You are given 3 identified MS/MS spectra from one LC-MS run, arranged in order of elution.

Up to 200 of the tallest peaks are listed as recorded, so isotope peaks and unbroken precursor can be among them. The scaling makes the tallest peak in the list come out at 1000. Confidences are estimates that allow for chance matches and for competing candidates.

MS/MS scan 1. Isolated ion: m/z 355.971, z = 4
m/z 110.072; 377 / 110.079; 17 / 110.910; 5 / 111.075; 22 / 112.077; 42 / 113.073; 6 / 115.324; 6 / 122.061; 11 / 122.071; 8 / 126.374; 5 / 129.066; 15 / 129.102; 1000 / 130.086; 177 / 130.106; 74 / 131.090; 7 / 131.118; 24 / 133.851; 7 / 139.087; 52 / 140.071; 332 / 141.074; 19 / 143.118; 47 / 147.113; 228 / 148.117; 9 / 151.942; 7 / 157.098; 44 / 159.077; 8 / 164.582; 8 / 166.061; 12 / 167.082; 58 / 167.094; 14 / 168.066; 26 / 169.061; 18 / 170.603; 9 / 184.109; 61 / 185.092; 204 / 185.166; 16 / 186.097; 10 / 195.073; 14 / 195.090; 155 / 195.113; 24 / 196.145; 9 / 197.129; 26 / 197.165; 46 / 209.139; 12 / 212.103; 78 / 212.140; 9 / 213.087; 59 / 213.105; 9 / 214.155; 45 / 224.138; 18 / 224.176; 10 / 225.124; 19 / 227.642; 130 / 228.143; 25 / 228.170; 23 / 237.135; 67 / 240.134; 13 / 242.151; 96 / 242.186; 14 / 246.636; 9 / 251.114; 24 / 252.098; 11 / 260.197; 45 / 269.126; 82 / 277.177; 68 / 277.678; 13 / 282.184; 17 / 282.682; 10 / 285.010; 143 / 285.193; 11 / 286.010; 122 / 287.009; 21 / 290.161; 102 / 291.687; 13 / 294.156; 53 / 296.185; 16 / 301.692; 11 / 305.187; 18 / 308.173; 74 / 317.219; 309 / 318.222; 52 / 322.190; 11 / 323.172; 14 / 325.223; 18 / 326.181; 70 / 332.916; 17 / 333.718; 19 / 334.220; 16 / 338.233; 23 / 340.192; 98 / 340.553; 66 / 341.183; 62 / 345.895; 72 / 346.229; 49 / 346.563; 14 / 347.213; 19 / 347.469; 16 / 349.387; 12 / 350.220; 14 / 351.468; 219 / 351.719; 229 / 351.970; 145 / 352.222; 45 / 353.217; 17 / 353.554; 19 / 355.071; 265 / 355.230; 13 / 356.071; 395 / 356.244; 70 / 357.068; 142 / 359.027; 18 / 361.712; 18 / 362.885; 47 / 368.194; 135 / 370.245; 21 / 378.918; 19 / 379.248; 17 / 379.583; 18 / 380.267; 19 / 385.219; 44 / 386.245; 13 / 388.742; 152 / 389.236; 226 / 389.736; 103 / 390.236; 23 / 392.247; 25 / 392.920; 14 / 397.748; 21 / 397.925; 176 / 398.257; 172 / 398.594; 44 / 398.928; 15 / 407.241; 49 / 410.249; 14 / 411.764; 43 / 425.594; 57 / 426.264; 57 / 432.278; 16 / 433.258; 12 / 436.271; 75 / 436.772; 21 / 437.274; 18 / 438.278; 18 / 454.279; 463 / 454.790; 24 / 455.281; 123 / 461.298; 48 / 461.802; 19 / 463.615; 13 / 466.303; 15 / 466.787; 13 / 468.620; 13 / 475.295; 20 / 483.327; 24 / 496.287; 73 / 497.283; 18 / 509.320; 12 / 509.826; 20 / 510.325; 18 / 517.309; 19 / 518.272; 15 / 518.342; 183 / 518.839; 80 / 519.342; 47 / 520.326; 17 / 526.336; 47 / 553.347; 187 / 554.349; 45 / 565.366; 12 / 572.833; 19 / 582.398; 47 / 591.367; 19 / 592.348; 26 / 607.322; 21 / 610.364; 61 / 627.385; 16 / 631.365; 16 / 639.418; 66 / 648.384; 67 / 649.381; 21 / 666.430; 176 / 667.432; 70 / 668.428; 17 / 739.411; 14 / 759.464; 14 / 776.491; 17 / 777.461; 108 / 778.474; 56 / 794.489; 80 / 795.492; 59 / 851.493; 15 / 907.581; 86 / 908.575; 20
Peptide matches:
1. (+42.01)-PFVKIQLVHGLK - high, 99%
Ions assigned: 147.113 [y1 +K], 260.197 [y2 +L], 317.219 [y3 +G], 454.279 [y4 +H], 227.642 [y4++], 553.347 [y5 +V], 277.177 [y5++], 666.430 [y6 +L], 333.718 [y6++], 794.489 [y7 +Q], 397.748 [y7++], 907.581 [y8 +I], 518.342 [y9++ +K], 345.895 [y9+++], 378.918 [y10+++ +V], 140.071 [b1 +(+42.01)-P], 627.385 [b5], 425.594 [b11+++], 129.102 [y1-H2O], 130.086 [y1-NH3], 242.186 [y2-H2O], 436.271 [y4-H2O], 777.461 [y7-NH3], 389.236 [y7-NH3++], 509.826 [y9-NH3++], 269.126 [b2-H2O], 368.194 [b3-H2O], 496.287 [b4-H2O], 610.364 [b5-NH3], 475.295 [b8-H2O++], 572.833 [b10-NH3++], 112.077 [a1], 351.468 [prec-H2O++++], 351.719 [prec-NH3++++], 167.094 [int HG-CO], 195.090 [int HG], 209.139 [int VH-CO], 214.155 [int IQ-CO], 228.170 [int VK], 237.135 [int VH], 242.151 [int IQ], 294.156 [int VHG], 308.173 [int HGL], 350.220 [int LVH], 370.245 [int KIQ], 407.241 [int LVHG], 483.327 [int KIQL], 110.072 [H immonium], 111.075 [H immonium M+1], 130.106 [y1-H2O M+1], 131.090 [y1-NH3 M+1], 141.074 [b1 M+1], 148.117 [y1 M+1], 228.143 [y4++ M+1], 277.678 [y5++ M+1], 318.222 [y3 M+1], 334.220 [y6++ M+1], 346.229 [y9+++ M+1], 346.563 [y9+++ M+2], 351.970 [prec-NH3++++ M+1], 352.222 [prec-NH3++++ M+2], 389.736 [y7-NH3++ M+1], 390.236 [y7-NH3++ M+2], 437.274 [y4-H2O M+1], 455.281 [y4 M+1], 510.325 [y9-NH3++ M+1], 518.839 [y9++ M+1], 519.342 [y9++ M+2], 554.349 [y5 M+1], 667.432 [y6 M+1], 795.492 [y7 M+1]

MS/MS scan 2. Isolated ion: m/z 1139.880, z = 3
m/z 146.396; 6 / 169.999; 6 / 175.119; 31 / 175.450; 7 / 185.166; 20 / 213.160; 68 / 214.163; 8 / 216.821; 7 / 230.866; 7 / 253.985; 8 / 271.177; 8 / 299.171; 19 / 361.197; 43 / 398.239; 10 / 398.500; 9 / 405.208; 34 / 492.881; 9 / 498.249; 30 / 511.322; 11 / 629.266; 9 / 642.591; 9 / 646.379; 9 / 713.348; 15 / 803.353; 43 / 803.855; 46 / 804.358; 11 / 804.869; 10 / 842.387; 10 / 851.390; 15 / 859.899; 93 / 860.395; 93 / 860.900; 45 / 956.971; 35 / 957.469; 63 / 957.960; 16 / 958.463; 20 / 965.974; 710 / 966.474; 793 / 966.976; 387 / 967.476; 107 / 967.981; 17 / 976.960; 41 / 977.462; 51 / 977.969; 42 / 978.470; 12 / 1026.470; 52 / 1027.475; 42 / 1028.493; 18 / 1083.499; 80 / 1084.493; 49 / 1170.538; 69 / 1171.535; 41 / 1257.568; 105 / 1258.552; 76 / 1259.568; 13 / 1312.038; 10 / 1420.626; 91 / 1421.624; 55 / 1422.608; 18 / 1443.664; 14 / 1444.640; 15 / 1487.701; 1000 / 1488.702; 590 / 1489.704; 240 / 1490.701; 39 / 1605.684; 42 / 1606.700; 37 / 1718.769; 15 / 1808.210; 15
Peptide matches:
1. (+43.01)-GHNMKSSNDFIGRIVIGQYSSGPSETNHWR - fairly high, 90%
Ions assigned: 175.119 [y1 +R], 361.197 [y2 +W], 498.249 [y3 +H], 713.348 [y5 +TN], 842.387 [y6 +E], 1026.470 [y8 +PS], 1083.499 [y9 +G], 1170.538 [y10 +S], 1257.568 [y11 +S], 1420.626 [y12 +Y], 1605.684 [y14 +GQ], 803.353 [y14++], 1718.769 [y15 +I], 859.899 [y15++], 965.974 [y17++ +IV], 1487.701 [b13], 851.390 [y15-NH3++], 956.971 [y17-H2O++], 957.469 [y17-NH3++], 629.266 [b11-NH3++], 185.166 [int IV-CO], 213.160 [int IV], 299.171 [int IGQ], 398.239 [int VIGQ], 214.163 [int IV M+1], 803.855 [y14++ M+1], 804.358 [y14++ M+2], 860.395 [y15++ M+1], 860.900 [y15++ M+2], 966.474 [y17++ M+1], 966.976 [y17++ M+2], 967.476 [y17++ M+3], 1027.475 [y8 M+1], 1171.535 [y10 M+1], 1421.624 [y12 M+1], 1488.702 [b13 M+1], 1489.704 [b13 M+2], 1490.701 [b13 M+3], 1606.700 [y14 M+1]

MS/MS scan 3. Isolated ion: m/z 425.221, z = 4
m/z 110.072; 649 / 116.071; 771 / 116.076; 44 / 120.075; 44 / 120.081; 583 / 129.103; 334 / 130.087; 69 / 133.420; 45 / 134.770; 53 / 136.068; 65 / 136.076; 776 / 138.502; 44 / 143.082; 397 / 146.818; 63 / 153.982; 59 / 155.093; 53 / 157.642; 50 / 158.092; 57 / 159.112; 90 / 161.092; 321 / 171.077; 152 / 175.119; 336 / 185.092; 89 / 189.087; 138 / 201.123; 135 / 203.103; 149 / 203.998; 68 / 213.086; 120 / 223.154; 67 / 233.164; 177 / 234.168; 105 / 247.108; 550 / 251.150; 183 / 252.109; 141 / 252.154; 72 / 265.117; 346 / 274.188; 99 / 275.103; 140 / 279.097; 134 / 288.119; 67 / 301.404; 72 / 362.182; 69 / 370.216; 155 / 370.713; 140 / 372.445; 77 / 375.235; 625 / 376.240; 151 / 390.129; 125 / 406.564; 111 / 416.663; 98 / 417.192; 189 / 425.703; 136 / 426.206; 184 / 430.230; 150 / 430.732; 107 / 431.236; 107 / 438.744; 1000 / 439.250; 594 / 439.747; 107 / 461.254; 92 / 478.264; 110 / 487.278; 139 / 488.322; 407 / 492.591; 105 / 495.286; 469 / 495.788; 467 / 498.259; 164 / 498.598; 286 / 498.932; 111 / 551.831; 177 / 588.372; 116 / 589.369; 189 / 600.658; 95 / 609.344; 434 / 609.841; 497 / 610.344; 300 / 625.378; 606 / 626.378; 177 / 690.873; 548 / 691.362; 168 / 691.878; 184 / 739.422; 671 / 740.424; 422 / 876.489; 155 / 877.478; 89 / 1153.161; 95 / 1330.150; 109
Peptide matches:
1. STQ(+0.98)YDLLHNHLTVR - fairly high, 95%
2. STQYDLLHNHLTVR at M+1 - very low, 5%
Ions assigned (first sequence): 175.119 [y1 +R], 274.188 [y2 +V], 375.235 [y3 +T], 488.322 [y4 +L], 625.378 [y5 +H], 739.422 [y6 +N], 370.216 [y6++], 876.489 [y7 +H], 438.744 [y7++], 495.286 [y8++ +L], 551.831 [y9++ +L], 609.344 [y10++ +D], 406.564 [y10+++], 690.873 [y11++ +Y], 189.087 [b2 +ST], 158.092 [y1-NH3], 430.230 [y7-NH3++], 171.077 [b2-H2O], 161.092 [a2], 201.123 [int TV], 223.154 [int LH-CO], 251.150 [int LH], 252.109 [int HN], 279.097 [int YD], 110.072 [H immonium], 136.076 [Y immonium], 252.154 [int LH M+1], 376.240 [y3 M+1], 430.732 [y7-NH3++ M+1], 431.236 [y7-NH3++ M+2], 439.250 [y7++ M+1], 439.747 [y7++ M+2], 495.788 [y8++ M+1], 609.841 [y10++ M+1], 610.344 [y10++ M+2], 626.378 [y5 M+1], 740.424 [y6 M+1]

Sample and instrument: The sample derives from Homo sapiens. The experiment used HCD for fragmentation.